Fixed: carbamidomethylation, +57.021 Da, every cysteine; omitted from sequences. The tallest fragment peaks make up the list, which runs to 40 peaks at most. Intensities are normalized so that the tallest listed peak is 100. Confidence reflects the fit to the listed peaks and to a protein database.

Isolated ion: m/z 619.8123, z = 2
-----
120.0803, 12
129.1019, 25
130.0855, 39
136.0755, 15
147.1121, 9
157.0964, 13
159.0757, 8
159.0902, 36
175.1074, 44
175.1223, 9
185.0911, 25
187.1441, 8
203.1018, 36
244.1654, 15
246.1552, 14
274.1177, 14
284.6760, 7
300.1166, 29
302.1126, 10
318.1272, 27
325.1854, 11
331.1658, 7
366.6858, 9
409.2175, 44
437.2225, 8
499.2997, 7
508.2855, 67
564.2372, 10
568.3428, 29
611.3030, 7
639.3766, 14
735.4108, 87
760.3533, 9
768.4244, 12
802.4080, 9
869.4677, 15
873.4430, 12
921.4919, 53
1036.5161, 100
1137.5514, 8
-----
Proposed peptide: TTDWNLVYAR
Assignment confidence: 99%
Molecular formula: C56H83N15O17
Theoretical neutral mass: 1237.6091 Da
Error: +0.7 ppm
Share of listed intensity explained: 66%
Backbone bonds with an ion: 6 of 9
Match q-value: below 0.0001
Protein match: Ribosomal protein S6 kinase beta (rsks-1, Q9NAH6)
Taxon: Caenorhabditis elegans
Order not fixed by the main ion series: N5-L6, A9-R10
Annotated peaks: 136.08 = immonium Y | 159.09 = immonium W | 175.11 = a2 | 185.09 = b2-18 | 203.10 = b2 | 246.16 = y2 | 274.12 = internal DW-28 | 300.12 = b3-18 | 302.11 = internal DW | 318.13 = b3 | 409.22 = y3 | 508.29 = y4 | 735.41 = y6 | 921.49 = y7 | 1036.52 = y8

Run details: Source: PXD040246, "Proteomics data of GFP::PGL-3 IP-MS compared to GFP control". Sample from Caenorhabditis elegans. Sample details: material: embryos; treatment: heat stress (26 °C); extract: GFP-Trap immunoprecipitation. Digestion was done with trypsin. Spectra were recorded on Orbitrap Exploris 480 using HCD fragmentation.